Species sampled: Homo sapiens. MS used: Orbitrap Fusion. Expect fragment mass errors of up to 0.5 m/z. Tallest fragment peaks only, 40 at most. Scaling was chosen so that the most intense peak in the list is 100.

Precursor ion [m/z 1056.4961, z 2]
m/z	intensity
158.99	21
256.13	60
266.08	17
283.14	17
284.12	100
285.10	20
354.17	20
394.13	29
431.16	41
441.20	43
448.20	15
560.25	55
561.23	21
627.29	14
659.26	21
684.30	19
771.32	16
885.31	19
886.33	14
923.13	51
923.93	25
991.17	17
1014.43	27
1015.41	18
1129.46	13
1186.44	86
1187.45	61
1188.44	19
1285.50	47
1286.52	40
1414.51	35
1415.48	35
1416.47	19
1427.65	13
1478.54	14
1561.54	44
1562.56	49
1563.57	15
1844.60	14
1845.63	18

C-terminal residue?
Lysine (K)

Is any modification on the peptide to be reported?
Yes; a heavy SILAC label on K2 and a heavy SILAC label on K18.

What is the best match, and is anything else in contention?
MK(+8.01)PWFEVGDENSGWSAQK(+8.01), probability 99%

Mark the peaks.
mz,ion
283.14,y2 +QK(+8.01)
354.17,y3 +A
441.20,y4 +S
627.29,y5 +W
684.30,y6 +G
771.32,y7 +S
885.31,y8 +N
1014.43,y9 +E
1129.46,y10 +D
1186.44,y11 +G
1285.50,y12 +V
1414.51,y13 +E
1561.54,y14 +F
1844.60,y16 +PW
923.13,y16^2
991.17,y17^2 +K(+8.01)
266.08,y2-NH3
158.99,W immonium
886.33,y8 iso1
1015.41,y9 iso1
1187.45,y11 iso1
1286.52,y12 iso1
1415.48,y13 iso1
1562.56,y14 iso1
1845.63,y16 iso1

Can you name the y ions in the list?
y2, y3, y4, y5, y6, y7, y8, y9, y10, y11, y12, y13, y14, y16 and y17.